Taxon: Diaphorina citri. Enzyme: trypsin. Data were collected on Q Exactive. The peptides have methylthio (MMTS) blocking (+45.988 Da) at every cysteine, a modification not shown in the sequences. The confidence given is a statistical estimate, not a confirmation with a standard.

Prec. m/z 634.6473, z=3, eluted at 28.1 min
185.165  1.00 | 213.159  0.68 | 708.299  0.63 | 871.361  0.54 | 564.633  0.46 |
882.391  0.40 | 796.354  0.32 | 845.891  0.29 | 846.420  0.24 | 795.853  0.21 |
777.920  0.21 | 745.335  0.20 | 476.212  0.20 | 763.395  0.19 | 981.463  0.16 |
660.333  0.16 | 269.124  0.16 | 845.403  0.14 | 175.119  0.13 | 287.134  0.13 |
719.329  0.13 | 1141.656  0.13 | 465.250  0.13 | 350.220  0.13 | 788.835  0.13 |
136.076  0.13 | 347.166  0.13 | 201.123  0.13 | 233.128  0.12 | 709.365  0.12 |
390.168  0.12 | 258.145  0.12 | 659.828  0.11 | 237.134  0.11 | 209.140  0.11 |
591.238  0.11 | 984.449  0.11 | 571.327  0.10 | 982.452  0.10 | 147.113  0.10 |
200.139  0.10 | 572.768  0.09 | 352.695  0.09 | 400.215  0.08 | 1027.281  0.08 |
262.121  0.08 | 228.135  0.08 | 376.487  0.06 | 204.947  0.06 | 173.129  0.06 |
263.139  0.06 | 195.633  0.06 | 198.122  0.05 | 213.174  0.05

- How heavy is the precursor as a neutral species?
  Evaluating 3 × (m/z − 1.00728) gives 1900.920 Da.

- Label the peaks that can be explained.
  {"136.076": "imm. Y", "173.129": "int. VT-CO", "175.119": "y1", "185.165": "a2", "201.123": "int. VT", "213.159": "b2", "258.145": "int. VTG", "263.139": "int. YV", "347.166": "y3", "476.212": "y4", "572.768": "y9^2+", "591.238": "y5", "708.299": "y12-NH3^2+", "719.329": "y6", "745.335": "y13^2+", "795.853": "y14^2+", "796.354": "y14^2+ iso1", "845.403": "y15^2+", "882.391": "y7", "981.463": "y8"}

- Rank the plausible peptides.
  VLVTGSSNYVYKDEGDR [0.99]